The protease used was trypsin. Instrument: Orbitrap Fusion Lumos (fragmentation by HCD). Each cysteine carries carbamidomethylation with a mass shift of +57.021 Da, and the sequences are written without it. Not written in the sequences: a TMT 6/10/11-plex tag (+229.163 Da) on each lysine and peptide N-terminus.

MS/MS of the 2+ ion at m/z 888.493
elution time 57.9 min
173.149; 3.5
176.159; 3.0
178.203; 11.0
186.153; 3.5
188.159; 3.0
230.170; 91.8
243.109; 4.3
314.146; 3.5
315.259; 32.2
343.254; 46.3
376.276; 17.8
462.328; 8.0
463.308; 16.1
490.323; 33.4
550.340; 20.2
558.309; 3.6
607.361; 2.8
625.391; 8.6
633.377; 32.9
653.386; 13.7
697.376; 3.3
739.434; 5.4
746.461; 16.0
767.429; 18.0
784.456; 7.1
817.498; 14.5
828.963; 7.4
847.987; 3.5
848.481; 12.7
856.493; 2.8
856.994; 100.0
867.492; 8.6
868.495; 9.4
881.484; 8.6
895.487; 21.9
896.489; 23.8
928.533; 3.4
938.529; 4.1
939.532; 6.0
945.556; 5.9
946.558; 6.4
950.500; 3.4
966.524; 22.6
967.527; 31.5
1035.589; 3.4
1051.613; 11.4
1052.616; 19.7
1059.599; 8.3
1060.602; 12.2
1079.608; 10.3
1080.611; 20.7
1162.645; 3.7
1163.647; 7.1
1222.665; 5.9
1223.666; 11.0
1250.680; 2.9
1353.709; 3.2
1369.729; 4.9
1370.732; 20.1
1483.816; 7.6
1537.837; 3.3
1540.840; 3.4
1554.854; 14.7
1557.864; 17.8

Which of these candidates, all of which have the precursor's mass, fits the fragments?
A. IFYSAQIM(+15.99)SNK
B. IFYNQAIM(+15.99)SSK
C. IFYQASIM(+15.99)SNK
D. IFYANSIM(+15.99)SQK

IFYNQAIM(+15.99)SSK, labeled B.

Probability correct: 0.99
Labelled peaks: tag ion (230.170), internal NQA (314.146), a(1) (315.259), b(1) (343.254), y(1) (376.276), a(2) (462.328), y(2) (463.308), b(2) (490.323), y(3) (550.340), a(3) (625.391), y(4)-CH4SO (633.377), b(3) (653.386), y(4) (697.376), a(4) (739.434), y(5)-CH4SO (746.461), b(4) (767.429), y(6)-CH4SO (817.498), precursor-CH4SO²⁺ (856.493), a(5) (867.492), a(5) 13C (868.495), b(5) (895.487), b(5) 13C (896.489), a(6) (938.529), y(7)-CH4SO (945.556), y(7)-CH4SO 13C (946.558), b(6) (966.524), a(7) (1051.613), y(8)-CH4SO (1059.599), b(7) (1079.608), b(8)-CH4SO (1162.645), y(9)-CH4SO (1222.665), y(10)-CH4SO (1369.729)